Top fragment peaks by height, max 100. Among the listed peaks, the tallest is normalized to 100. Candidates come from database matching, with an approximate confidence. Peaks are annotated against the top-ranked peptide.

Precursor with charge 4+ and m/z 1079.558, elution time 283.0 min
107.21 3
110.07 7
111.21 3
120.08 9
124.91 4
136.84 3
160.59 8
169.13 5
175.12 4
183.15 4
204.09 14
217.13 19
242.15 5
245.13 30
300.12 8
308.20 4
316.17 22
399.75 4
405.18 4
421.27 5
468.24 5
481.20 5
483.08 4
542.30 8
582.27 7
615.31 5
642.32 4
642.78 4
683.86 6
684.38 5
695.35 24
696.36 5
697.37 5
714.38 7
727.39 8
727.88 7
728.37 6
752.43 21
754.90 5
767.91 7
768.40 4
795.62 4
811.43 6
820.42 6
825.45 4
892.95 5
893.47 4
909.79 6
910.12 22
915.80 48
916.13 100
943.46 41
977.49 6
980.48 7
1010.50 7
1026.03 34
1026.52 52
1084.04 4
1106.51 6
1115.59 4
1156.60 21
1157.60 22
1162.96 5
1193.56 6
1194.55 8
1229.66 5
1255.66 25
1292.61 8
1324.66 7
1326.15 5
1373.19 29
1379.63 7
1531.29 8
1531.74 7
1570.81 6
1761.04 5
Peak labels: 175.12 is y1, 943.46 is y8, 1106.51 is y9, 1193.56 is y10, 1292.61 is y11, 977.49 is y17^2, 1026.03 is y18^2, 1324.66 is y23^2, 1373.19 is y24^2, 915.80 is y24^3, 542.30 is b5, 752.43 is b7, 1156.60 is b10, 1255.66 is b11, 1570.81 is b14, 308.20 is PLP internal, 316.17 is PFA internal, 405.18 is FQE internal, 582.27 is PPLC[Carbamidomethyl]N internal, 615.31 is PIFQE internal, 695.35 is PPLC[Carbamidomethyl]NL internal, 714.38 is PIFQEV internal, 110.07 is imm. H, 120.08 is imm. F, 916.13 is y24^3 M+1, 1026.52 is y18^2 M+1, 1157.60 is b10 M+1
Proposed peptide: SPFPLPIFQEVPFAPPLC[Carbamidomethyl]NLPPLLNHSVSYPLATC[Carbamidomethyl]PER (0.90)
Share of listed intensity explained: 62%
Backbone bonds with an ion: 13 of 37
Order not shown by the fragments: S1-L5, P6-I7, F8-E10, P12-A14, P16-L20, P22-S27, P31-E37

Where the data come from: The sample was sourced from Homo sapiens. Experimental condition: material: ejaculated spermatozoa. The digest was prepared with trypsin. MS/MS fragmentation: HCD.